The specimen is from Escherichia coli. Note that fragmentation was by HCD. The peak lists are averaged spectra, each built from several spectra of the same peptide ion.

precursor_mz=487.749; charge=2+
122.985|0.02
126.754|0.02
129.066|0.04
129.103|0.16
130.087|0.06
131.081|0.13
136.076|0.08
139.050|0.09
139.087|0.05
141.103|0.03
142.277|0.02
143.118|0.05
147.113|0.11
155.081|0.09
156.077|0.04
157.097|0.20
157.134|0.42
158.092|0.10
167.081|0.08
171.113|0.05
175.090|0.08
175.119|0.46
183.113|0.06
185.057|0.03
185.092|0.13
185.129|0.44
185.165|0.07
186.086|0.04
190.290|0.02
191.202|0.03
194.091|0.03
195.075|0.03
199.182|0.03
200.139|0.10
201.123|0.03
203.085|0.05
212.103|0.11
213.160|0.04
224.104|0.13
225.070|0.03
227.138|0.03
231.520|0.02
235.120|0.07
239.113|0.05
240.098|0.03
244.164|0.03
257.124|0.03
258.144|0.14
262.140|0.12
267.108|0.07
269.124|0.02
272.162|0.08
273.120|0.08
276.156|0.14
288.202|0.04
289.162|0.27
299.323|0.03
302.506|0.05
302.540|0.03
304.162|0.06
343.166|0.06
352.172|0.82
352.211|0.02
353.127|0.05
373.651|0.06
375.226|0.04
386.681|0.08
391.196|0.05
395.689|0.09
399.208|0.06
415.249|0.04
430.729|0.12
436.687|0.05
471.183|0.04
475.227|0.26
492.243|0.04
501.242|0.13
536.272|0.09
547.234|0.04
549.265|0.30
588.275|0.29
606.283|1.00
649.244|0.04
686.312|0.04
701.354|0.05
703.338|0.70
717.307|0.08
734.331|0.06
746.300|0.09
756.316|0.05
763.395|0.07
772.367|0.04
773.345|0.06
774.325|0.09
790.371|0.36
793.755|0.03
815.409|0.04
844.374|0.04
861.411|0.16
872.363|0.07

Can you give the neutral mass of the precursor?
It comes to 973.483 Da, via (m/z − 1.00728) × 2.

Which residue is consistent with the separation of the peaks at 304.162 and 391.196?
Subtraction gives 87.034, which matches the residue mass of serine (S) (87.032).

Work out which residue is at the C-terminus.
Arginine [R].

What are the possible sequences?
LASPGGTSER
Reliability: 99%

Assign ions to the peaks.
y6+ = 606.283, y7++ = 352.172, y7+ = 703.338, y1+ = 175.119, b2+ = 185.129, a2+ = 157.134, y8+ = 790.371, y5+ = 549.265, y6-H2O+ = 588.275, SP-CO internal = 157.097, y9+ = 861.411, SP internal = 185.092, PGG internal = 212.103, y1-NH3+ = 158.092, PG internal = 155.081, y8++ = 395.689, b3+ = 272.162, SP-H2O internal = 167.081, y8-H2O++ = 386.681, y7-H2O++ = 343.166, y2+ = 304.162, y8-NH3+ = 773.345, y3+ = 391.196, y4+ = 492.243, y8-H2O+ = 772.367, y7-NH3+ = 686.312, y9-NH3+ = 844.374, a3+ = 244.164

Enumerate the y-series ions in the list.
y1, y2, y3, y4, y5, y6, y7, y8 and y9.

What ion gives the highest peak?
m/z 606.283 is y6+: the last 6 residues (GGTSER), charge 1+.

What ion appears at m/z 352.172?
You are looking at y7++ at m/z 352.172, which corresponds to the last 7 residues (PGGTSER), charge 2+.